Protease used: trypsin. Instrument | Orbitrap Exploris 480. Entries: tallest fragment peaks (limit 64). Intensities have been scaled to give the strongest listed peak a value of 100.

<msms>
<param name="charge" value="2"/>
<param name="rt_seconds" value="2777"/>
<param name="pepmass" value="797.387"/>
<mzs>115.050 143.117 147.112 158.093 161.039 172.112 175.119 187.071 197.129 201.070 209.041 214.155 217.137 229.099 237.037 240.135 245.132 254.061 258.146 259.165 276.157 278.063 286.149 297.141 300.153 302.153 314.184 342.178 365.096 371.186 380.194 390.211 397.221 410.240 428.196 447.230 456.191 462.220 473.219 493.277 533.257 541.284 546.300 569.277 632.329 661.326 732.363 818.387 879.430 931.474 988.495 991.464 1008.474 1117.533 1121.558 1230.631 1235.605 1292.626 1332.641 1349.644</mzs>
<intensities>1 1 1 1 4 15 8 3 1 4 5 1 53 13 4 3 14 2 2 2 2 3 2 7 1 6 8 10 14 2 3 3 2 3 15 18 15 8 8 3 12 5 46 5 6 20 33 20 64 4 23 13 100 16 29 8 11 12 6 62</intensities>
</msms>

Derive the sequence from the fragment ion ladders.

From precursor m/z 797.387 and charge 2+, the neutral mass comes to 1592.759 Da.

Here is the y series, read from the C-terminus and starting from water plus a proton (19.018):
y1 175.119: +156.101 = R
y3 390.211: +215.092 = a gap that fits N + T, or Q + S (order open)
y4 447.230: +57.019 = G
y5 546.300: +99.070 = V
y6 661.326: +115.026 = D
y7 732.363: +71.037 = A
y8 879.430: +147.067 = F
y9 1008.474: +129.044 = E
y10 1121.558: +113.084 = L/I
y11 1235.605: +114.047 = N
y12 1292.626: +57.021 = G
y13 1349.644: +57.018 = G
The whole peptide (MH+) lies 244.12 above the last y ion, matching a gap that fits F + P, or L/I + M (order open)

b series, read from the N-terminus, starting from a proton (1.007):
b2 245.132: +244.125 = a gap that fits F + P, or L/I + M (order open)
b3 302.153: +57.021 = G
b5 473.219: +171.066 = a gap that fits G + N (order open)

Putting the steps together: [gap 244.125]GGNLEFADVG[gap 215.092]R. This is not a full sequence. L stands for leucine or isoleucine, which have the same mass.

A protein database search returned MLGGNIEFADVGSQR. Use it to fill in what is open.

ML accounts for the 244.125 gap (calc. 244.125).
SQ accounts for the 215.092 gap (calc. 215.091).
Total: 1592.762 Da calculated, 1592.759 Da from the precursor.

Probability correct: 0.99
Peak identities:
internal GG 115.05
y1-NH3+ 158.09
y1+ 175.12
internal AD 187.07
a2+ 217.14
b2+ 245.13
y2-NH3+ 286.15
b3+ 302.15
internal LGGN 342.18
y3+ 390.21
y4+ 447.23
b5-NH3+ 456.19
b5+ 473.22
y5+ 546.30
b6-NH3+ 569.28
y6+ 661.33
y7+ 732.36
y8+ 879.43
y9+ 1008.47
y10+ 1121.56
y11+ 1235.61
y12+ 1292.63
y13+ 1349.64